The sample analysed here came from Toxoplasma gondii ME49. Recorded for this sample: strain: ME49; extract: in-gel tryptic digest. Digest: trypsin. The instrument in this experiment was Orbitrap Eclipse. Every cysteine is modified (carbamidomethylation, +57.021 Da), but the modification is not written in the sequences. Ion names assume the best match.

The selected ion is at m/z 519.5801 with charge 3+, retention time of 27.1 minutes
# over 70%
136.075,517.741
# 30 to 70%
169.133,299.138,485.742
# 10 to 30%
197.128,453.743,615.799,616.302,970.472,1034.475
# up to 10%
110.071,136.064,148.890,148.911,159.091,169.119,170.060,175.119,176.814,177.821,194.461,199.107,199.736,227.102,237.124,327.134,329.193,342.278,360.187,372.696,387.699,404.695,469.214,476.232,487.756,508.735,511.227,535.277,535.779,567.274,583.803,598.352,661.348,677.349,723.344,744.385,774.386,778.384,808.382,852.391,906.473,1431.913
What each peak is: 136.08 is Imm-Y | 169.13 is internal PV-CO | 175.12 is y1 | 197.13 is internal PV | 199.11 is internal PE-CO | 227.10 is internal PE | 299.14 is a2 | 327.13 is b2 | 329.19 is y3 | 372.70 is y7-CH4SO 2+ | 404.70 is y7 2+ | 469.21 is y8 2+ | 476.23 is y4 | 485.74 is y9-CH4SO 2+ | 508.74 is y9-H2O 2+ | 517.74 is y9 2+ | 535.28 is y10-CH4SO 2+ | 535.78 is y10-CH4SO 2+ 13C | 567.27 is y10 2+ | 583.80 is y11-CH4SO 2+ | 615.80 is y11 2+ | 616.30 is y11 2+ 13C | 661.35 is y6 | 744.39 is y7-CH4SO | 808.38 is y7 | 970.47 is y9-CH4SO | 1034.48 is y9
Assignment: YYPVPEM[Oxidation]GKM[Oxidation]PGR - very strong, 99%
Calculated monoisotopic mass: 1555.7163 Da
Error: +1.4 ppm
Share of listed intensity explained: 81%
Bonds covered: 9 of 12
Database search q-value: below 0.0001
Protein: acid phosphatase (GAP50, A0A125YT84)
Neutral mass: 1555.718 Da
Order not fixed by the main ion series: G8-K9, P11-G12